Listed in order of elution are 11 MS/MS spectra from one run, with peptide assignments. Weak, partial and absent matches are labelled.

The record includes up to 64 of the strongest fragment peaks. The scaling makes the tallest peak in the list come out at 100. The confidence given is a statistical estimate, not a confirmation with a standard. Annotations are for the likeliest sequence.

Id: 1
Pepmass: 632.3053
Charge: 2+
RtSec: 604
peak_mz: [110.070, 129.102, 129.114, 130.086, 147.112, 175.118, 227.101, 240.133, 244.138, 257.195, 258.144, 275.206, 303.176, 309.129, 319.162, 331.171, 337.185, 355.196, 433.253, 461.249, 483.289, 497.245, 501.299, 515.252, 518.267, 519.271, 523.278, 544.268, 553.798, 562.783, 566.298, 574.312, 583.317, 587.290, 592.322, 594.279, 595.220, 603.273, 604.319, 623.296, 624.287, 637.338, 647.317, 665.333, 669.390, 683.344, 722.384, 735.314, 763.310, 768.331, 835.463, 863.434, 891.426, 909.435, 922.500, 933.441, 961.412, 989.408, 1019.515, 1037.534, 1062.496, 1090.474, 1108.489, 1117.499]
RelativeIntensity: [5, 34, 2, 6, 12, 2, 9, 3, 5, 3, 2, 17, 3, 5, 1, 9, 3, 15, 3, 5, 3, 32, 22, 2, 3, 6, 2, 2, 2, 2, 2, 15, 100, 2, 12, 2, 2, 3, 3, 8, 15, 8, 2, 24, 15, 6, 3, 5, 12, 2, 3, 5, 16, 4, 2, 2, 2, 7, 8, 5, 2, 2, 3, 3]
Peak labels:
y1 +K: 147.11
y2 +K: 275.21
y4 +PE: 501.30
y6 +PA: 669.39
y8 +PS(+79.97): 933.44
b2 +SR: 244.14
b3 +S: 331.17
b5 +PS(+79.97): 595.22
b7 +PA: 763.31
b9 +PE: 989.41
b10 +K: 1117.50
y1-H2O: 129.10
y1-NH3: 130.09
y2-H2O: 257.20
y4-H2O: 483.29
y8-H3PO4: 835.46
y9-H3PO4: 922.50
b5-H3PO4: 497.25
b7-H3PO4: 665.33
b9-H3PO4: 891.43
b10-H3PO4: 1019.52
a3: 303.18
a7: 735.31
a9: 961.41
p-H3PO4²⁺: 583.32
p-H2O²⁺: 623.30
int(PE): 227.10
int(EK-H2O): 240.13
int(EK): 258.14
int(PEK-H2O): 337.19
int(PEK): 355.20
R immonium: 129.11
Top candidate: SRSPS(+79.97)PAPEKK
Conf.: 98%
Monoisotopic mass: 1262.6020 Da
Share of listed intensity explained: 74%

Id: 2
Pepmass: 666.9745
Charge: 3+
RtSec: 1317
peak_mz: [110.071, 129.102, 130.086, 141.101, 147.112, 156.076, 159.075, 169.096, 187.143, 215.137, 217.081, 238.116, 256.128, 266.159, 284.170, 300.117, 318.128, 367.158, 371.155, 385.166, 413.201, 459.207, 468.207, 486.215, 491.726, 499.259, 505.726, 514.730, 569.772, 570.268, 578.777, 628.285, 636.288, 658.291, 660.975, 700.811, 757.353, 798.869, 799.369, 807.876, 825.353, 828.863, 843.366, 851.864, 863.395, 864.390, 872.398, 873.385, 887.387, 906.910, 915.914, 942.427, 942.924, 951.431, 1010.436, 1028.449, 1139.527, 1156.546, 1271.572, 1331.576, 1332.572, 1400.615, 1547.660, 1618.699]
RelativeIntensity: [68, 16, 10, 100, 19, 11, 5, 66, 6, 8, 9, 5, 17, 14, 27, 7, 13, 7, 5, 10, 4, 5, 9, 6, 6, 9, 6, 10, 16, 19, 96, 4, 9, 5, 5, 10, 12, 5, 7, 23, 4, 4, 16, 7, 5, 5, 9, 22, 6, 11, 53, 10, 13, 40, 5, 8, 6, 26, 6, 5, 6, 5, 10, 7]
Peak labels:
y1 +K: 147.11
y2 +H: 284.17
y4 +SQ: 499.26
y9: 1156.55
y9²⁺: 578.78
y10 +D: 1271.57
y10²⁺: 636.29
y11 +E: 1400.62
y11²⁺: 700.81
y12²⁺ +L: 757.35
y13²⁺ +T: 807.88
y14²⁺ +E: 872.40
y15²⁺ +S: 915.91
y16²⁺ +A: 951.43
b2 +PA: 169.10
b3 +S: 256.13
b4 +E: 385.17
b5 +T: 486.22
b8 +LED: 843.37
y1-H2O: 129.10
y1-NH3: 130.09
y2-H2O: 266.16
y9-NH3: 1139.53
y9-H2O²⁺: 569.77
y9-NH3²⁺: 570.27
y13-H2O²⁺: 798.87
y13-NH3²⁺: 799.37
y14-H2O²⁺: 863.40
y15-H2O²⁺: 906.91
y16-H2O²⁺: 942.43
y16-NH3²⁺: 942.92
b3-H2O: 238.12
b4-H2O: 367.16
b5-H2O: 468.21
b8-H2O: 825.35
a2: 141.10
p-H2O³⁺: 660.98
int(AS): 159.08
int(TL-CO): 187.14
int(TL): 215.14
int(SE): 217.08
int(SET-H2O): 300.12
int(SET): 318.13
int(TLED): 459.21
int(PC[+71.0371]RTE): 658.29
H immonium: 110.07
Top candidate: PASETLEDPC[+71.0371]RTESQHK
Conf.: 90%

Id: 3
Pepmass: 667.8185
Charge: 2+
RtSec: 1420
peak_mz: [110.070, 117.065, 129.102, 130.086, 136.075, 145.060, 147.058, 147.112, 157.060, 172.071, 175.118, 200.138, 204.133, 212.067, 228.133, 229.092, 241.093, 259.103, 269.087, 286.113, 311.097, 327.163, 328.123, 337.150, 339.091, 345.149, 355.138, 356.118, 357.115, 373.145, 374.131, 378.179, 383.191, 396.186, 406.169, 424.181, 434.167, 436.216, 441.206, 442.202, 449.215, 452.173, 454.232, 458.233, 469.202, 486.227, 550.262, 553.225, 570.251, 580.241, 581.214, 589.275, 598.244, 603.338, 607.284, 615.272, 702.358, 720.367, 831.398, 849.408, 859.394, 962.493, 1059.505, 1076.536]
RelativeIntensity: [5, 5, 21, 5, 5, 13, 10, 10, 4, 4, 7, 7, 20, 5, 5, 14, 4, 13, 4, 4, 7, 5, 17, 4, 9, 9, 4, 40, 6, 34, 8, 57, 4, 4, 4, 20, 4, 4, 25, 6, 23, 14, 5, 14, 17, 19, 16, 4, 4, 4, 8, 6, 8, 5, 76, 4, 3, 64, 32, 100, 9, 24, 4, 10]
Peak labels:
y1 +K: 147.11
y2 +G: 204.13
y3 +C[+71.0371]: 378.18
y4 +A: 449.22
y5 +T: 550.26
y6 +G: 607.28
y7 +L: 720.37
y8 +E: 849.41
y9 +I: 962.49
y10 +N: 1076.54
b2 +SG: 145.06
b3 +N: 259.10
b4 +N: 373.15
b5 +I: 486.23
b6 +E: 615.27
y1-H2O: 129.10
y1-NH3: 130.09
y6-H2O: 589.28
y7-H2O: 702.36
y8-H2O: 831.40
y10-NH3: 1059.51
b3-H2O: 241.09
b4-H2O: 355.14
b4-NH3: 356.12
b5-NH3: 469.20
b6-NH3: 598.24
a2: 117.07
a4: 345.15
a5: 458.23
int(GN): 172.07
int(NI-CO): 200.14
int(NI): 228.13
int(NN): 229.09
int(GNN): 286.11
Top candidate: SGNNIELGTAC[+71.0371]GK
Conf.: 90%

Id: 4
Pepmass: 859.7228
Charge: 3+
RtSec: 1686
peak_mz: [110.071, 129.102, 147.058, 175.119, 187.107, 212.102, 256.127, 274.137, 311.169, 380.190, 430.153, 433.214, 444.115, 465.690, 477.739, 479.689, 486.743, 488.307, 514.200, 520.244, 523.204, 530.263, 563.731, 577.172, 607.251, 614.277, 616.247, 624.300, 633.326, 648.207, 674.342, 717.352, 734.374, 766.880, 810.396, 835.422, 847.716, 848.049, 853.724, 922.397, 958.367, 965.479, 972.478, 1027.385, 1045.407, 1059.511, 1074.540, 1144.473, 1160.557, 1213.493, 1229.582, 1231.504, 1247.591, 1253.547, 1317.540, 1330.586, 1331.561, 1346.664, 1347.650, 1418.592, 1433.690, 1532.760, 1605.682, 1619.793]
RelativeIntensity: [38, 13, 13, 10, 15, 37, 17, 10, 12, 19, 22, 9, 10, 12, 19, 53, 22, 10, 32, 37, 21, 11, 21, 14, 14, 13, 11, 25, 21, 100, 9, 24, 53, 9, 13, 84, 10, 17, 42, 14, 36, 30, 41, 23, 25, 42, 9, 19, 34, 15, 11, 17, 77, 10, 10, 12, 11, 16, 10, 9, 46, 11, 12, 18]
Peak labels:
y1 +R: 175.12
y5: 433.21
y6 +S: 520.24
y7 +I: 633.33
y8 +T: 734.37
y9 +T: 835.42
y10 +H: 972.48
y10²⁺: 486.74
y11 +S: 1059.51
y11²⁺: 530.26
y12 +T: 1160.56
y13 +S: 1247.59
y13²⁺: 624.30
y14 +V: 1346.66
y15 +S: 1433.69
y15²⁺: 717.35
y16 +V: 1532.76
y16²⁺: 766.88
y17 +S: 1619.79
y17²⁺: 810.40
y20²⁺ +PNV: 965.48
b5: 577.17
b6 +A: 648.21
b9 +PNV: 958.37
b10 +S: 1045.41
b11 +V: 1144.47
b12 +S: 1231.50
b13 +V: 1330.59
b16 +STS: 1605.68
b18²⁺ +HT: 922.40
y10-H2O²⁺: 477.74
y13-H2O: 1229.58
b10-H2O: 1027.39
b12-H2O: 1213.49
p-H2O³⁺: 853.72
int(VS): 187.11
int(PN): 212.10
int(SVS-H2O): 256.13
int(SVS): 274.14
int(PNV): 311.17
H immonium: 110.07
Top candidate: M[+15.9949]S[-18.0106]GEC[+71.0371]APNVSVSVSTSHTTISGGGSR
Conf.: 25%
Other possibilities: M[+15.9949]SGE[-18.0106]C[+71.0371]APNVSVSVSTSHTTISGGGSR (15%); something unlisted (60%)

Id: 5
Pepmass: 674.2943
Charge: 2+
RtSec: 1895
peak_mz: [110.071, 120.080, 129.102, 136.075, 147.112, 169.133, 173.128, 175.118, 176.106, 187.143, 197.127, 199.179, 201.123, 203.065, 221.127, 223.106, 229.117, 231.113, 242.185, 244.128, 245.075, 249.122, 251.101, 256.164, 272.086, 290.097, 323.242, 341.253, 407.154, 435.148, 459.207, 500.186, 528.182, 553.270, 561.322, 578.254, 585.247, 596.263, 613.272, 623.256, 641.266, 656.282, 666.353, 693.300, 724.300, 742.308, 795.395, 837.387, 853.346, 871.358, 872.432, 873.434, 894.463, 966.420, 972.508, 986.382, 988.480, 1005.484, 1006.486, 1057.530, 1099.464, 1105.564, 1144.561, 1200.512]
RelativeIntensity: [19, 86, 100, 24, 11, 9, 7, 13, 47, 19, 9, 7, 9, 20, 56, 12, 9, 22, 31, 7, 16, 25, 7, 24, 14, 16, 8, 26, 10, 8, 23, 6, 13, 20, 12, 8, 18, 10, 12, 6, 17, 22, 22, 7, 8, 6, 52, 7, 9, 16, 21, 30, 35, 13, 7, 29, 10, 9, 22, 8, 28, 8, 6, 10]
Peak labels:
y4: 459.21
y5 +H: 596.26
y7 +C[+71.0371]T: 871.36
y8 +D: 986.38
y9 +L: 1099.46
y10 +T: 1200.51
b2 +FT: 249.12
y2-H2O: 245.08
y5-H2O: 578.25
y7-H2O: 853.35
b2-H2O: 231.11
a2: 221.13
int(DC[+71.0371]TH): 528.18
H immonium: 110.07
F immonium: 120.08
Top candidate: FTLDC[+71.0371]THPVED
Conf.: 90%

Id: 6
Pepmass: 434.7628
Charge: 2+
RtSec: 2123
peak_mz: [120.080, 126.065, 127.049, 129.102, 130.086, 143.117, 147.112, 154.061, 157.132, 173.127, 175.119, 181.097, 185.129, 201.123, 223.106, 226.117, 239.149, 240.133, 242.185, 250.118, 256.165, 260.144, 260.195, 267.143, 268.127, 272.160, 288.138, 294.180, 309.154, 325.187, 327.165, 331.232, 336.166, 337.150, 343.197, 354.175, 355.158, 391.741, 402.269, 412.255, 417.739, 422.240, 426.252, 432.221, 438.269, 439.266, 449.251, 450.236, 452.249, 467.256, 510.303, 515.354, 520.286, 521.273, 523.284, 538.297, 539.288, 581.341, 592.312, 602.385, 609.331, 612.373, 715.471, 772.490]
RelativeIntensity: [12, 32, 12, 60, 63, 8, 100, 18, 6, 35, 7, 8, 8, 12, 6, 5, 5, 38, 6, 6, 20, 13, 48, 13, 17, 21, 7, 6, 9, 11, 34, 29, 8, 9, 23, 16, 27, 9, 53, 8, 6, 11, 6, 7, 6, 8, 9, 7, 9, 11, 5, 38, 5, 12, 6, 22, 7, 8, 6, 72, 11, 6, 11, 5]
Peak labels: none made
Top candidate: unidentified

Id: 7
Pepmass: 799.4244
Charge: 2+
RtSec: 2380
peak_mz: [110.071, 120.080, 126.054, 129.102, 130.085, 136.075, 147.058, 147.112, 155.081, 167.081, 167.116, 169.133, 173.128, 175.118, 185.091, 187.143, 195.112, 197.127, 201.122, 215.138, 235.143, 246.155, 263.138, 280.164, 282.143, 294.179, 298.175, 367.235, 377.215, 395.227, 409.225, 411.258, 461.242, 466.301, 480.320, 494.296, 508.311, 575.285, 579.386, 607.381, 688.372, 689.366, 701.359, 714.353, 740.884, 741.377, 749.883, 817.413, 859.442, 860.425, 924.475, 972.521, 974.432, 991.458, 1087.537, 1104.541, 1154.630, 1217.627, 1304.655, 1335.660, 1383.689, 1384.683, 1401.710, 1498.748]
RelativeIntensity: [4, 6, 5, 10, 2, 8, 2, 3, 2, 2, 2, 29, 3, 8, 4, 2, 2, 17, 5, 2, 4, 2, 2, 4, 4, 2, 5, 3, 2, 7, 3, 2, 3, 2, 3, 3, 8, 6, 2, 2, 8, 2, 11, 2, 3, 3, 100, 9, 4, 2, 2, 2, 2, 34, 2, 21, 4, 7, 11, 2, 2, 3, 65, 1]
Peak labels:
y1 +R: 175.12
y2 +A: 246.16
y4 +TN: 461.24
y5 +N: 575.29
y6 +I: 688.37
y7 +E: 817.41
y8 +C[+71.0371]: 991.46
y9 +L: 1104.54
y10 +L: 1217.63
y11 +S: 1304.66
y12 +P: 1401.71
y12²⁺: 701.36
y13 +P: 1498.75
y13²⁺: 749.88
b2 +VP: 197.13
b3 +P: 294.18
b5 +SL: 494.30
b6 +L: 607.38
y8-NH3: 974.43
y12-H2O: 1383.69
y12-NH3: 1384.68
y13-H2O²⁺: 740.88
y13-NH3²⁺: 741.38
b12-NH3: 1335.66
a2: 169.13
a5: 466.30
a6: 579.39
int(PS-H2O): 167.08
int(PP-CO): 167.12
int(SL-CO): 173.13
int(PS): 185.09
int(PP): 195.11
int(SL): 201.12
int(PSL-H2O): 280.16
int(PPS): 282.14
int(PSL): 298.18
int(PPSL): 395.23
int(PSLL): 411.26
int(PPSLL): 508.31
Top candidate: VPPSLLC[+71.0371]EINTNAR
Conf.: 90%

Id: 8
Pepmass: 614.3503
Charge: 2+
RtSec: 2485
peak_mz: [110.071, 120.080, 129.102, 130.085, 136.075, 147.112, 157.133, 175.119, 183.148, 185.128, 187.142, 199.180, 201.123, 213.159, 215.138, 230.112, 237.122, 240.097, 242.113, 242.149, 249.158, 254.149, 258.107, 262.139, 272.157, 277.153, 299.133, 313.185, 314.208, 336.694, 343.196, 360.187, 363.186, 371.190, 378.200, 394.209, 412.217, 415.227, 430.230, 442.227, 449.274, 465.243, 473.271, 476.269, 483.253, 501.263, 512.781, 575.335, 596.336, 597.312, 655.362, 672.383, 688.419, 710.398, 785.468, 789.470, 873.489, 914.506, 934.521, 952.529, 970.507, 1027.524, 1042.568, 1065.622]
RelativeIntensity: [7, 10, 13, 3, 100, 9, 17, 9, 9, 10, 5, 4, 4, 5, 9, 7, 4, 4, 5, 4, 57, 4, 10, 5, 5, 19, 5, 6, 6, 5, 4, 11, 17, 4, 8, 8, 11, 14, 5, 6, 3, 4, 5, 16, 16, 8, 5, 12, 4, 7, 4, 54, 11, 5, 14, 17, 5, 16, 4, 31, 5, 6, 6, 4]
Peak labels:
y1 +R: 175.12
y4 +LC[+71.0371]L: 575.34
y5 +P: 672.38
y5²⁺: 336.69
y6 +L: 785.47
y7 +E: 914.51
y8 +Q: 1042.57
b2 +AL: 185.13
b3 +Q: 313.19
b4 +E: 442.23
y5-NH3: 655.36
y8-H2O²⁺: 512.78
a2: 157.13
int(LQE): 371.19
Top candidate: ALQELPLC[+71.0371]LR at M+1
Conf.: 80%
Other possibilities: something unlisted (20%)

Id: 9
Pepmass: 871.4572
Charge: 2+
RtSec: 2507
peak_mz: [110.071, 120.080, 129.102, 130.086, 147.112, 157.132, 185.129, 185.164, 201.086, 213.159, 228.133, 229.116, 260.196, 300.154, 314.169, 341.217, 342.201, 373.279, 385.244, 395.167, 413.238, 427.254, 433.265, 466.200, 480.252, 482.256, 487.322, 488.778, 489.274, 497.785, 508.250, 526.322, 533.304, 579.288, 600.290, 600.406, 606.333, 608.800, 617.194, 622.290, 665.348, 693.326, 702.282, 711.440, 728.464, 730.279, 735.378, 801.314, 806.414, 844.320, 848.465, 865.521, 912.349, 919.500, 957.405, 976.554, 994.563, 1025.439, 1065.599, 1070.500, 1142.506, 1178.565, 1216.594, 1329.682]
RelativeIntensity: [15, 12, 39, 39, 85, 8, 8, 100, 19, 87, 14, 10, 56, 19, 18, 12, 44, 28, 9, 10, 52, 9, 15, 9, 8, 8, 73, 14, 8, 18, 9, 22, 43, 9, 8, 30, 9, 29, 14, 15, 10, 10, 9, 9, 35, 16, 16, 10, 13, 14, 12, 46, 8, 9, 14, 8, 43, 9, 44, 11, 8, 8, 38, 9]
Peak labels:
y1 +K: 147.11
y2 +I: 260.20
y3 +L: 373.28
y4 +N: 487.32
y5 +I: 600.41
y6 +Q: 728.46
y7 +H: 865.52
y7²⁺: 433.27
y8 +E: 994.56
y8²⁺: 497.79
y9 +A: 1065.60
y9²⁺: 533.30
y10 +C[+47.9847]: 1216.59
y10²⁺: 608.80
y11 +L: 1329.68
y11²⁺: 665.35
b2 +LV: 213.16
b3 +E: 342.20
b4 +A: 413.24
b5 +L: 526.32
b10: 1142.51
y1-H2O: 129.10
y1-NH3: 130.09
y6-NH3: 711.44
y8-H2O: 976.55
y8-H2O²⁺: 488.78
y8-NH3²⁺: 489.27
y10-NH3²⁺: 600.29
a2: 185.16
a4: 385.24
int(AL-CO): 157.13
int(AL): 185.13
int(EA): 201.09
int(IN): 228.13
int(VE): 229.12
int(VEA): 300.15
int(EAL): 314.17
int(INL): 341.22
int(EHQ): 395.17
int(AEHQ): 466.20
int(EHQI): 508.25
H immonium: 110.07
Top candidate: LVEALC[+47.9847]AEHQINLIK
Conf.: 40%
Other possibilities: something unlisted (60%)

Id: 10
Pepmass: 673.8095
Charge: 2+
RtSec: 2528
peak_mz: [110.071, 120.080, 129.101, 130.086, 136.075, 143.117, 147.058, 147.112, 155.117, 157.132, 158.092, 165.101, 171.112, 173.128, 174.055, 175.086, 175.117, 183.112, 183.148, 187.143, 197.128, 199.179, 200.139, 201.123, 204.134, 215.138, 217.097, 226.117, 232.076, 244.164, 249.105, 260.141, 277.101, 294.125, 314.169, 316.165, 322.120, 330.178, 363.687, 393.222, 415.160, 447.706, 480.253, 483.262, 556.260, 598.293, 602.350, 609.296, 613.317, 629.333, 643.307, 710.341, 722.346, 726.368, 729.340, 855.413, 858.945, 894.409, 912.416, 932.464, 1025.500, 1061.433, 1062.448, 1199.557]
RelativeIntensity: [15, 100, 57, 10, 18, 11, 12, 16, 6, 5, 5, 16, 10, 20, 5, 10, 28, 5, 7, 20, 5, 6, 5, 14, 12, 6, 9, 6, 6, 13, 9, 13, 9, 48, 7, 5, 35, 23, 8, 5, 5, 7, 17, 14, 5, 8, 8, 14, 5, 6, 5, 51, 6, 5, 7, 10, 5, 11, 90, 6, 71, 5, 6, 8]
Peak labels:
y1 +R: 175.12
y3 +AF: 393.22
y4 +S: 480.25
y5 +E: 609.30
y6 +T: 710.34
y7 +W[+15.9949]: 912.42
y8 +I: 1025.50
b2 +FC[+71.0371]: 322.12
y1-NH3: 158.09
y7-H2O: 894.41
y7-H2O²⁺: 447.71
a2: 294.13
int(IW[+15.9949]): 316.17
F immonium: 120.08
Top candidate: FC[+71.0371]IW[+15.9949]TESAFR
Conf.: 40%
Other possibilities: something unlisted (60%)

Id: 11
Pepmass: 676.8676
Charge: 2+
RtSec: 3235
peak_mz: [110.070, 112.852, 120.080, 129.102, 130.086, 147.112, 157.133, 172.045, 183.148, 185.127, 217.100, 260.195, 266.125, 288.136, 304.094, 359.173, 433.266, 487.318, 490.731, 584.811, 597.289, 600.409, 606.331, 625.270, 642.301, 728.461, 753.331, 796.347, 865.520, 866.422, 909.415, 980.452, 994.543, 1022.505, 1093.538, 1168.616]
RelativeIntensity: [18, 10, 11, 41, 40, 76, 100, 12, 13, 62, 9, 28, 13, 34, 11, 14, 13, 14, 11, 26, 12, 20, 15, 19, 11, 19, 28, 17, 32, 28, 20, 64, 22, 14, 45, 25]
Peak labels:
y1 +K: 147.11
y2 +I: 260.20
y4 +NL: 487.32
y5 +I: 600.41
y6 +Q: 728.46
y7 +H: 865.52
y7²⁺: 433.27
b2 +LC[+71.0371]: 288.14
b3 +A: 359.17
b5 +EH: 625.27
b6 +Q: 753.33
b7 +I: 866.42
b8 +N: 980.45
b8²⁺: 490.73
b9 +L: 1093.54
y1-H2O: 129.10
y1-NH3: 130.09
int(HQ): 266.13
H immonium: 110.07
Top candidate: LC[+71.0371]AEHQINLIK
Conf.: 90%

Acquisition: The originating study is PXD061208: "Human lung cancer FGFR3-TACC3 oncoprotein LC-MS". The sample comes from Homo sapiens. Recorded for this sample: strain: A549; material: cell lysate immunoprecipitate; extract: anti-FLAG immunoprecipitation. The protease used was trypsin. Which instrument and fragmentation? Orbitrap Exploris 480 and HCD.